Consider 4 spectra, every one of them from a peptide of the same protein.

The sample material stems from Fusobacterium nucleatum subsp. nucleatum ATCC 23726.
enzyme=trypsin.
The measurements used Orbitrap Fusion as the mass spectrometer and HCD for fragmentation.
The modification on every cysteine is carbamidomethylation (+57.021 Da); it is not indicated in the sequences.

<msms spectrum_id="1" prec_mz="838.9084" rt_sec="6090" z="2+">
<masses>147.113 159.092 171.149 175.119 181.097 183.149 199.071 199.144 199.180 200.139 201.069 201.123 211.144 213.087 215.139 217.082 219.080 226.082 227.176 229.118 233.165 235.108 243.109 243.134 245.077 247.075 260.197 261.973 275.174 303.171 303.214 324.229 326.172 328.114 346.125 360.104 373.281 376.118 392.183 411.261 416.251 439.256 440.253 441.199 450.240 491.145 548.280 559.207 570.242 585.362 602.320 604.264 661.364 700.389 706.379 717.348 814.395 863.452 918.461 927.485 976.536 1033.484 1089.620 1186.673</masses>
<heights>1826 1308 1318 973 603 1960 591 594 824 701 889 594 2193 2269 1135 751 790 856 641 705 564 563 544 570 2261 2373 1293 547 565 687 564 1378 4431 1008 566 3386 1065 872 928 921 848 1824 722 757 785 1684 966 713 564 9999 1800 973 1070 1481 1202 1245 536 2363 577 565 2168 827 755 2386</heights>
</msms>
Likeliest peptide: MDEDPLLYDPDIIK (very high)
Matched peaks: 585.362 [y5] | 326.172 [DPL internal] | 360.104 [DED internal] | 1186.673 [y10] | 247.075 [b2] | 863.452 [y7] | 976.536 [y8] | 147.113 [y1] | 439.256 [DPLL internal] | 602.320 [PLLYD internal] | 491.145 [b4] | 700.389 [y6] | 324.229 [PLL internal] | 260.197 [y2] | 373.281 [y3] | 328.114 [DPD internal] | 392.183 [LYD internal] | 376.118 [b3] | 219.080 [a2] | 441.199 [DPDI internal] | 1089.620 [y9]

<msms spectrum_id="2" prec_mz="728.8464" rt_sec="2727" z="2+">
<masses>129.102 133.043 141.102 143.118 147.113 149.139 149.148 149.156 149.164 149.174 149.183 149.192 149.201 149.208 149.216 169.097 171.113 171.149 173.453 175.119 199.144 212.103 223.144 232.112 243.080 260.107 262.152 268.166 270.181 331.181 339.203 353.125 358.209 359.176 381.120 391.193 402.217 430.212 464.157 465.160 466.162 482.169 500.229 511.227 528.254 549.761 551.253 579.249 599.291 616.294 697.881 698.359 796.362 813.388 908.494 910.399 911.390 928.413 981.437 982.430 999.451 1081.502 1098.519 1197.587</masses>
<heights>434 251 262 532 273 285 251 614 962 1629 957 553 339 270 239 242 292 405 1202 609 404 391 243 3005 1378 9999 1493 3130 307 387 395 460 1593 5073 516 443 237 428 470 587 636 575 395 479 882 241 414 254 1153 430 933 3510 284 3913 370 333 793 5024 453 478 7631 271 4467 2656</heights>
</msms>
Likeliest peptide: VCVVADDVAHESR (very high)
Matched peaks: 260.107 [b2] | 999.451 [y9] | 359.176 [b3] | 928.413 [y8] | 1098.519 [y10] | 813.388 [y7] | 698.359 [y6] | 232.112 [a2] | 1197.587 [y11] | 262.152 [y2] | 599.291 [y5] | 528.254 [y4] | 911.390 [y8-17] | 175.119 [y1] | 143.118 [VA-28 internal] | 511.227 [y4-17] | 982.430 [y9-17] | 981.437 [y9-18] | 391.193 [y3] | 430.212 [CVVA internal] | 171.149 [VV-28 internal] | 199.144 [VV internal] | 500.229 [y9^2] | 331.181 [a3] | 910.399 [y8-18] | 270.181 [VVA internal] | 171.113 [VA internal] | 796.362 [y7-17] | 1081.502 [y10-17] | 133.043 [immonium C(cam)] | 549.761 [y10^2]

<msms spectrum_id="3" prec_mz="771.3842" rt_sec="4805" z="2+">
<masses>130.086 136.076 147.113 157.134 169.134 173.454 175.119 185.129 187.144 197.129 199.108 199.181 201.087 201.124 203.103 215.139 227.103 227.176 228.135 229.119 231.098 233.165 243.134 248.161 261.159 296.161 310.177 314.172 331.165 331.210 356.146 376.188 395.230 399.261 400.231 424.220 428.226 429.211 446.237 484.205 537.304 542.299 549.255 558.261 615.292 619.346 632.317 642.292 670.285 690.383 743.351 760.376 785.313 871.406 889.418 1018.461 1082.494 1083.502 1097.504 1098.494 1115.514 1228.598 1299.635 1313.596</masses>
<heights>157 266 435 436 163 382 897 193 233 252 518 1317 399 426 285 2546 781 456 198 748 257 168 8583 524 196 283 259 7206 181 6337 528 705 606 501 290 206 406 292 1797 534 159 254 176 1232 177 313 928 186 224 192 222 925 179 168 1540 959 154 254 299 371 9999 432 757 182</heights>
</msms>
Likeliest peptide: LEALPEEQWDGVR (very high)
Matched peaks: 1115.514 [y9] | 243.134 [b2] | 314.172 [b3] | 331.210 [y3] | 215.139 [a2] | 446.237 [y4] | 889.418 [y7] | 558.261 [y9^2] | 1018.461 [y8] | 632.317 [y5] | 760.376 [y6] | 175.119 [y1] | 227.103 [PE internal] | 1299.635 [y11] | 484.205 [PEEQ internal] | 356.146 [PEE internal] | 199.108 [PE-28 internal] | 157.134 [AL-28 internal] | 1228.598 [y10] | 428.226 [y4-18] | 201.087 [EA internal] | 1098.494 [y9-17] | 1097.504 [y9-18] | 429.211 [y4-17] | 296.161 [b3-18] | 670.285 [PEEQW internal] | 743.351 [y6-17] | 185.129 [AL internal] | 785.313 [PEEQWD internal] | 615.292 [y5-17] | 549.255 [y9-18^2] | 871.406 [y7-18]

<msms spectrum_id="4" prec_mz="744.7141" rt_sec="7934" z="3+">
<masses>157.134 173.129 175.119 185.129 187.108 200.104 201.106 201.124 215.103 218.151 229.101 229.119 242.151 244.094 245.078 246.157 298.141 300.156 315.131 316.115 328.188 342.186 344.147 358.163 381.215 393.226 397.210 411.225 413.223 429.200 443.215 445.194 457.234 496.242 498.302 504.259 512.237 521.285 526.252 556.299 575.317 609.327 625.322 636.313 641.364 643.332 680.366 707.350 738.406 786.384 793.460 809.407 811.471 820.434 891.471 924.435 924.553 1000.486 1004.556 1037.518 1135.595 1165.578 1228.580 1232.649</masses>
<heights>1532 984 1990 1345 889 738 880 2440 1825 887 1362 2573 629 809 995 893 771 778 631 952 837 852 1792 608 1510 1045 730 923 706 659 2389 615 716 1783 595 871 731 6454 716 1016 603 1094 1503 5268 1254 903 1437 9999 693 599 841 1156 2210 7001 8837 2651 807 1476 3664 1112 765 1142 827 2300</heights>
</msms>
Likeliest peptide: VDIDLSIEDPMLALADQFAR (very high)
Matched peaks: 707.350 [y6] | 891.471 [y8] | 820.434 [y7] | 521.285 [y4] | 636.313 [y5] | 1004.556 [y9] | 229.119 [DI internal] | 201.124 [LS internal] | 443.215 [b4] | 1232.649 [y11] | 175.119 [y1] | 215.103 [b2] | 344.147 [DID internal] | 157.134 [LA-28 internal] | 625.322 [b6-18] | 1000.486 [b9] | 229.101 [PM internal] | 185.129 [LA internal] | 393.226 [y3] | 556.299 [b5] | 245.078 [ED internal] | 173.129 [LS-28 internal] | 643.332 [b6] | 246.157 [y2] | 187.108 [a2] | 201.106 [PM-28 internal] | 504.259 [y4-17] | 342.186 [PML internal] | 328.188 [b3] | 1228.580 [b11] | 244.094 [DQ internal] | 300.156 [LAD internal] | 1135.595 [y10] | 457.234 [DIDL internal] | 413.223 [PMLA internal] | 738.406 [b7-18] | 315.131 [ADQ internal] | 445.194 [SIED internal] | 358.163 [IED internal]
Likely interfering peptide: IGIASQALGIAAGALDEAINYAK, 3+, precursor 744.08. Ions: 218.151 [y2] | 381.215 [y3] | 641.364 [b7] | 811.471 [b9] | 924.553 [b10]

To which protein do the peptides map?
2-hydroxyglutaryl-CoA dehydratase D-component (hgdB, D5RC19).

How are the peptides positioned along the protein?
LEALPEEQWDGVR (222-234), VCVVADDVAHESR (256-268), VDIDLSIEDPMLALADQFAR (272-291), MDEDPLLYDPDIIK (292-305).

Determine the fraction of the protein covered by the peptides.
The sequence coverage is 60 of 382 residues, equal to 16%.